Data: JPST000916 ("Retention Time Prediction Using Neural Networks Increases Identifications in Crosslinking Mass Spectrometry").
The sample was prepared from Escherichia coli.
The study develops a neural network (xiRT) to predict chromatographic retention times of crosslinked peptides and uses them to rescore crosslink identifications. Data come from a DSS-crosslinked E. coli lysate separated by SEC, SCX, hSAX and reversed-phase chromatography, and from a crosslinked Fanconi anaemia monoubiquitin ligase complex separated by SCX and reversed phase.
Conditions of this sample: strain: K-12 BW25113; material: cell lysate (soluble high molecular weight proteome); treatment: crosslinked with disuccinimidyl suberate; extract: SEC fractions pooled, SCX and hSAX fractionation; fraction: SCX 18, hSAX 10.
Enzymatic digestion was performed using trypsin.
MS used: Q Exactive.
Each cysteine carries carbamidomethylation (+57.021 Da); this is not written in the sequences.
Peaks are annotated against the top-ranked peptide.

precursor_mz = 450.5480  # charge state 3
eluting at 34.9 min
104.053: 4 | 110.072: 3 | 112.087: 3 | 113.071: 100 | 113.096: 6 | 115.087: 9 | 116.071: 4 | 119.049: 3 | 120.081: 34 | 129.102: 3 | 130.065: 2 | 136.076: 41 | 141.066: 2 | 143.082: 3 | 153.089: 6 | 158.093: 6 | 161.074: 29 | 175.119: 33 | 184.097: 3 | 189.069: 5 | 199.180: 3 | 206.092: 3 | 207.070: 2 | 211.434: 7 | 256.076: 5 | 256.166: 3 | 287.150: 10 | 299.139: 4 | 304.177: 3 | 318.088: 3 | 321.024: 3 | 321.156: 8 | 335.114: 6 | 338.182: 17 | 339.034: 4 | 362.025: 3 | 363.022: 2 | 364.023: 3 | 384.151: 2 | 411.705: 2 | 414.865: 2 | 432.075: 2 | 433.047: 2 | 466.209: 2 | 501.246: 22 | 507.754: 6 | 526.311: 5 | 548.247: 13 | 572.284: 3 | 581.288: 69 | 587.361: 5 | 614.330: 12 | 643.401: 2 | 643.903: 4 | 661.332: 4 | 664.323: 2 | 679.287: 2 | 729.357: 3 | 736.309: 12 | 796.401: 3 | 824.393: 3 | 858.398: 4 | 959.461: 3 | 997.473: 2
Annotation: y8²⁺ at 581.288 | Y immonium at 136.076 | F immonium at 120.081 | y1 at 175.119 | a2 at 161.074 | y3 at 501.246 | y2 at 338.182 | internal-FRED at 548.247 | y4 at 614.330 | b6 at 736.309 | y2-NH3 at 321.156 | y1-NH3 at 158.093 | y7²⁺ at 507.754 | b2 at 189.069 | y6 at 858.398 | M immonium at 104.053 | y8-H2O²⁺ at 572.284 | R-NH3 immonium at 112.087 | y5 at 729.357 | internal-FR at 304.177 | y7-NH3 at 997.473
Sequences that fit:
1) GMFREDLYYR (secure)
Formula: C61H88N16O17S; Calculated monoisotopic mass: 1348.6234 Da; From protein: HTH-type transcriptional regulatory protein TyrR (tyrR, P07604); Taxon: Escherichia coli; Precursor neutral mass: 1348.622 Da; Order not fixed by the main ion series: G1-M2